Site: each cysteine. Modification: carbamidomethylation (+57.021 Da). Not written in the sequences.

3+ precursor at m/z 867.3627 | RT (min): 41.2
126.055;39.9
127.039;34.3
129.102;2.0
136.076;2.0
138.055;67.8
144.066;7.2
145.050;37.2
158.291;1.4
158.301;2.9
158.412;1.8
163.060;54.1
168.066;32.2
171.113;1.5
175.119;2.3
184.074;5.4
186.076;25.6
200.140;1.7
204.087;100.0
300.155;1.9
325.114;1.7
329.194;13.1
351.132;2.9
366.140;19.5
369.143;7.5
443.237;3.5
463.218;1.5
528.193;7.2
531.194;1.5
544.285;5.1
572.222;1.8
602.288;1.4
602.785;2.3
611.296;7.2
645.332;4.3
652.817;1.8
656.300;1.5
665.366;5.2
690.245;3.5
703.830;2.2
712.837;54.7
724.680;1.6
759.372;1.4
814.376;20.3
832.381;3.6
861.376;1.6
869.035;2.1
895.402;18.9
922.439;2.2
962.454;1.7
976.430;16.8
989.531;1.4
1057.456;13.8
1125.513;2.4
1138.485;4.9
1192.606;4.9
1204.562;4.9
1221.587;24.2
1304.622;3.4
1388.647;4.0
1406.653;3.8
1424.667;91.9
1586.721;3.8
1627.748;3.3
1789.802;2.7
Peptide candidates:
1. LGEYN(HexNAc2Hex6)TTNPGR - high, 90%
Molecular formula: C103H166N18O59; Error: +4.6 ppm; Explained intensity: 68%; Bonds covered: 8 of 10; Observed mass: 2599.066 Da; Order taken from the database: L1-G2, P9-G10
Explained peaks:
126.055;39.9 = n/a
127.039;34.3 = n/a
129.102;2.0 = n/a
136.076;2.0 = immonium Y
138.055;67.8 = oxonium HexNAc fragment
144.066;7.2 = oxonium HexNAc fragment
145.050;37.2 = n/a
158.291;1.4 = n/a
158.301;2.9 = n/a
158.412;1.8 = n/a
163.060;54.1 = n/a
168.066;32.2 = oxonium HexNAc-2H2O
171.113;1.5 = b2
175.119;2.3 = y1
184.074;5.4 = n/a
186.076;25.6 = oxonium HexNAc-H2O
200.140;1.7 = n/a
204.087;100.0 = oxonium HexNAc
300.155;1.9 = b3
325.114;1.7 = n/a
329.194;13.1 = y3
351.132;2.9 = n/a
366.140;19.5 = oxonium HexHexNAc
369.143;7.5 = n/a
443.237;3.5 = y4
463.218;1.5 = b4
528.193;7.2 = oxonium Hex2HexNAc
531.194;1.5 = n/a
544.285;5.1 = y5
572.222;1.8 = n/a
602.288;1.4 = n/a
602.785;2.3 = n/a
611.296;7.2 = Y0^2
645.332;4.3 = y6
652.817;1.8 = n/a
656.300;1.5 = n/a
665.366;5.2 = n/a
690.245;3.5 = n/a
703.830;2.2 = n/a
712.837;54.7 = Y1^2
724.680;1.6 = n/a
759.372;1.4 = y7
814.376;20.3 = Y2^2
832.381;3.6 = n/a
861.376;1.6 = n/a
869.035;2.1 = n/a
895.402;18.9 = Y3^2
922.439;2.2 = y8
962.454;1.7 = n/a
976.430;16.8 = Y4^2
989.531;1.4 = n/a
1057.456;13.8 = Y5^2
1125.513;2.4 = n/a
1138.485;4.9 = n/a
1192.606;4.9 = n/a
1204.562;4.9 = n/a
1221.587;24.2 = Y0
1304.622;3.4 = n/a
1388.647;4.0 = n/a
1406.653;3.8 = n/a
1424.667;91.9 = Y1
1586.721;3.8 = n/a
1627.748;3.3 = Y2
1789.802;2.7 = Y3

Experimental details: Taxonomy: Bombyx mori. Sample details: extract: HILIC glycopeptide enrichment, trypsin in-solution digest. Digested with trypsin. Peptides were fragmented with HCD and the spectra were recorded on Q Exactive HF.